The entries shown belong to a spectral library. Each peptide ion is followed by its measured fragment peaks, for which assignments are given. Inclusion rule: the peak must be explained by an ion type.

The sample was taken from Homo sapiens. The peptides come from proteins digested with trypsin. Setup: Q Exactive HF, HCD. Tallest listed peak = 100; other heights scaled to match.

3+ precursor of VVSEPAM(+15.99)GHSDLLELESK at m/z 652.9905
147.11 <27> y1+
171.15 <100> a2+
199.14 <29> b2+
216.13 <8> y2-H2O+
234.14 <41> y2+
345.17 <13> y3-H2O+
363.19 <10> y3+
476.27 <13> y4+
605.31 <12> y5+
739.88 <15> y14-CH4SO++
771.88 <11> y14++
1033.54 <16> y9+
1227.61 <13> y11+
ID confidence: almost certain, 99%